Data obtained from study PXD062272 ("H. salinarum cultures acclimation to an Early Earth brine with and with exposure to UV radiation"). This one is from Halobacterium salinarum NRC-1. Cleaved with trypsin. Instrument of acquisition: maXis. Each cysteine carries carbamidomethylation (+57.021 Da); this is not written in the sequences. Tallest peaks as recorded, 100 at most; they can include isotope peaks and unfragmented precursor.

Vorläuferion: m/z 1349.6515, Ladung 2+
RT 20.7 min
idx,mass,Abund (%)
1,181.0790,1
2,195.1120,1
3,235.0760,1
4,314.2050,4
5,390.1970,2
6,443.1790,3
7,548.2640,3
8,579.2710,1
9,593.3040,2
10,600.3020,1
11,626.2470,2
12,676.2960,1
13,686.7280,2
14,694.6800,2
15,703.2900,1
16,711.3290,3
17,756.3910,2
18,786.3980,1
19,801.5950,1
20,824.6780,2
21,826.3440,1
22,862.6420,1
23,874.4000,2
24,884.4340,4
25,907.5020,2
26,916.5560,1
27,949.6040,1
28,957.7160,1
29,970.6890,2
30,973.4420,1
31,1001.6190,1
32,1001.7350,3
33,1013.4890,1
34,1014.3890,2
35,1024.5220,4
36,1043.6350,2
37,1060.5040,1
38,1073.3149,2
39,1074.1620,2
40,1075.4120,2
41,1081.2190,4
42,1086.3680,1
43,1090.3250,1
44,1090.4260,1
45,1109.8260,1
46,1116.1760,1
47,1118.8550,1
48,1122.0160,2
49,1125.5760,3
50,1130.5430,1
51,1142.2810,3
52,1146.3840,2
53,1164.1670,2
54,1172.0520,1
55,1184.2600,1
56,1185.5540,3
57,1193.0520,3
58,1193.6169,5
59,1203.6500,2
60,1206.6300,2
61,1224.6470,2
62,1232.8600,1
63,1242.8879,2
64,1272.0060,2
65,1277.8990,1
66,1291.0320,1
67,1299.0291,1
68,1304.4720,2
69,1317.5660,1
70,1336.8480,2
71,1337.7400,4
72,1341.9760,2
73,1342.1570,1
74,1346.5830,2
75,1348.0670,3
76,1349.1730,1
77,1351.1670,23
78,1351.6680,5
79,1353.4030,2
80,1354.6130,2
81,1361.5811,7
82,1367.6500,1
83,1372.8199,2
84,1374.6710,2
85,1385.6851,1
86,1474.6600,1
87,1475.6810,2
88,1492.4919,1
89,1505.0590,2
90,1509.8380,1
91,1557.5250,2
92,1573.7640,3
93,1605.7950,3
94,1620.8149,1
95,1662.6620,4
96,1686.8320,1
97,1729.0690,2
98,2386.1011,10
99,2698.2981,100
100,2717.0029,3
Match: SLLPETDQQIVIGDESVYYSAEGGK
Est. probability: 99%
Close rivals: none
Formula: C118H184N28O44; Theoretical neutral mass: 2697.3021 Da; Precursor mass error: -5.1 ppm; Intensity explained: 46%; Backbone bonds with an ion: 13 of 24; Protein's organism: Halobacterium salinarum; Stretches of unproven order: S1-L3, P4-D7, G13-E15, S20-A21, E22-K25
Labelled peaks:
ion	m/z
precursor	2698.2981
y13	1361.5811
b8	884.4340
b12	1337.7400
b3	314.2050
b10	1125.5760
y6	548.2640
y22²⁺	1193.0520
y15	1573.7640
y7	711.3290
b11-H2O	1206.6300
y8	874.4000
b11	1224.6470
b7	756.3910
y4	390.1970
y9	973.4420
y16	1686.8320
b15-H2O	1620.8149
y14	1474.6600
y10	1060.5040